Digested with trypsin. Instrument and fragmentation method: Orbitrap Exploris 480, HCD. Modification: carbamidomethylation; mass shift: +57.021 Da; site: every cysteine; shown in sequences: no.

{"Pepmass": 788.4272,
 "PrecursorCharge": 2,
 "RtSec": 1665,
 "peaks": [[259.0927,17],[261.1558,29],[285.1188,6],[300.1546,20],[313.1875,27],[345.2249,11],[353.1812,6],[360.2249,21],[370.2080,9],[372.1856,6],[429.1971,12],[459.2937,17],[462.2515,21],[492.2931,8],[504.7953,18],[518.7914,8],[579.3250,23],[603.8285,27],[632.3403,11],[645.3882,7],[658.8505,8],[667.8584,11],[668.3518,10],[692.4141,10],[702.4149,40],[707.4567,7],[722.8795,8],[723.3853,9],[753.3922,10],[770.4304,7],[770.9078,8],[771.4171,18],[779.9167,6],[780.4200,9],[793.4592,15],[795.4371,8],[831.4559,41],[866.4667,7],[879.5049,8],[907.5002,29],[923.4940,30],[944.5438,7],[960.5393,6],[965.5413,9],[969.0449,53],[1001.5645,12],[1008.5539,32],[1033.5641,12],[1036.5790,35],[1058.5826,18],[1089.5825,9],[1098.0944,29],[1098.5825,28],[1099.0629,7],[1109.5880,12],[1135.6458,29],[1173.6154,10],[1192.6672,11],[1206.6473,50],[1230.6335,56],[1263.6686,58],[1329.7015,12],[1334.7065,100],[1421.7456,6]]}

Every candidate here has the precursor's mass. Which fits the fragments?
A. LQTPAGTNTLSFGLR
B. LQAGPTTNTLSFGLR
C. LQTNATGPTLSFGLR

Select B (LQAGPTTNTLSFGLR). b and y ion matches: 9 for A, 16 for B and 7 for C.

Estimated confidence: confident
Fragment annotation: 313.1875 is b3+ | 345.2249 is y3+ | 353.1812 is b4-NH3+ | 370.2080 is b4+ | 492.2931 is y4+ | 579.3250 is y5+ | 603.8285 is y11++ | 632.3403 is y12++ | 658.8505 is y13-H2O++ | 667.8584 is y13++ | 692.4141 is y6+ | 722.8795 is y14-H2O++ | 723.3853 is y14-H2O++ M+1 | 779.9167 is precursor-NH3++ | 780.4200 is precursor-NH3++ M+1 | 793.4592 is y7+ | 907.5002 is y8+ | 1008.5539 is y9+ | 1109.5880 is y10+ | 1206.6473 is y11+ | 1263.6686 is y12+ | 1334.7065 is y13+
Another precursor seems to contribute: AVEEPLRQIVGNGGLEGSVVVNK (3+, m/z 788.77): 261.1558 is y2+ | 300.1546 is b3+ | 360.2249 is y3+ | 429.1971 is b4+ | 459.2937 is y4+ | 702.4149 is y7+ | 795.4371 is b7+ | 831.4559 is y8+ | 923.4940 is b8+ | 944.5438 is y9+ | 1001.5645 is y10+ | 1036.5790 is b9+ | 1058.5826 is y11+ | 1135.6458 is b10+ | 1192.6672 is b11+